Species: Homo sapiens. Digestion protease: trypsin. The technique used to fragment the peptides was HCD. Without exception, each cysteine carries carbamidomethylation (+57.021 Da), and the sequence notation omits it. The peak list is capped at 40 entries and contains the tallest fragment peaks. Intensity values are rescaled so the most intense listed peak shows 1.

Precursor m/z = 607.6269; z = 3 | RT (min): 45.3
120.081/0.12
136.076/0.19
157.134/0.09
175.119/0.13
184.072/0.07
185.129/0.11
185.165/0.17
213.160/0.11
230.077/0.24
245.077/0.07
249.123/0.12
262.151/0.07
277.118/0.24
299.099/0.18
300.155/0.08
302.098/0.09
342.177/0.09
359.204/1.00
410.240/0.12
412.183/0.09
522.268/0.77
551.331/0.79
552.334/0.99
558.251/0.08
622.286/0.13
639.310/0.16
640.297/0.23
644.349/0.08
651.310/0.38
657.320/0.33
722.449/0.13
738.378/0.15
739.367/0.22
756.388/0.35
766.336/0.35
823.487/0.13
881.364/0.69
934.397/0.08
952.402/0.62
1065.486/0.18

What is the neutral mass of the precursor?
1819.859 Da; that is (m/z − 1.00728) times 3.

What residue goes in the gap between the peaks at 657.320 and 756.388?
The spacing of 99.068 matches valine (V), whose residue mass is 99.068.

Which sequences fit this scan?
1. NDSLAGVVIADN[+0.9840]EYPSR, 99%

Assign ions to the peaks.
136.076  Y immonium
157.134  LA-CO internal
175.119  y(1)+
185.129  LA internal
185.165  VI-CO internal
213.160  VI internal
230.077  b(2)+
245.077  N[+0.9840]E internal
262.151  y(2)+
299.099  b(3)-H2O+
300.155  IAD internal
302.098  ADN[+0.9840] internal
342.177  y(3)-NH3+
359.204  y(3)+
412.183  b(4)-H2O+
522.268  y(4)+
558.251  b(6)+
639.310  b(7)-H2O+
640.297  b(7)-NH3+
651.310  y(5)+
657.320  b(7)+
738.378  b(8)-H2O+
739.367  b(8)-NH3+
756.388  b(8)+
766.336  y(6)+
881.364  y(7)+
934.397  y(8)-H2O+
952.402  y(8)+
1065.486  y(9)+

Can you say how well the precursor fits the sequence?
Calculated m/z 607.6269 implies an error of 0.0 ppm.

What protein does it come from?
Synaptobrevin homolog YKT6 (YKT6, O15498), residues 72 to 88.

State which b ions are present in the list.
b2, b6, b7 and b8.